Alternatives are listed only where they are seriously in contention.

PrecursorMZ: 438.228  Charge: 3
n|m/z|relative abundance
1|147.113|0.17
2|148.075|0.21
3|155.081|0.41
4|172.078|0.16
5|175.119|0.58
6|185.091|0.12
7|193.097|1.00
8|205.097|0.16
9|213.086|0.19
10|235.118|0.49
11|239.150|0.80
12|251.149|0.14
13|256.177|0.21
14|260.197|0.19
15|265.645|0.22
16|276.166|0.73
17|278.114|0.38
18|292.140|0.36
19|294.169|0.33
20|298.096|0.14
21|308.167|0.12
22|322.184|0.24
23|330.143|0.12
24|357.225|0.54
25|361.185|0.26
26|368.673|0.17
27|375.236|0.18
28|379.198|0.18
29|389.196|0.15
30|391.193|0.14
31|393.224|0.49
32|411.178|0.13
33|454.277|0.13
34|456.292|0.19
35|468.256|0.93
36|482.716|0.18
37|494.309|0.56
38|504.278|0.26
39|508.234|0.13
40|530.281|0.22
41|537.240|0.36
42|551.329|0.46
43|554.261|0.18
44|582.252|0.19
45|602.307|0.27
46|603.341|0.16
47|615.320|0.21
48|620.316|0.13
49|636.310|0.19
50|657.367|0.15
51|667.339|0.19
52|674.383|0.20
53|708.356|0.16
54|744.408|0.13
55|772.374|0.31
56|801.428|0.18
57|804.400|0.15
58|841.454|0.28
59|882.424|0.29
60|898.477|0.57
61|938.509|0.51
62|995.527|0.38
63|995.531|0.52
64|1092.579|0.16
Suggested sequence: YGPPPSYPH[+57.0215]LK, 65% / [+57.0215]-YGPPPSYPHLK, 10%
These differ only in where the modification sits.
Neutral mass: 1311.662 Da
Fragment ions (first sequence): y1 147.113, a2 193.097, y2 260.197, y4²⁺ 276.166, int. PPPS 379.198, y3 454.277, y4 551.329, y6 801.428, y7 898.477, y8 995.531, y9 1092.579

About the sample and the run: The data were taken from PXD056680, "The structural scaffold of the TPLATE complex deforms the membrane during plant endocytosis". Sample: Arabidopsis thaliana. Protease for the digest: trypsin. Fragmented using HCD.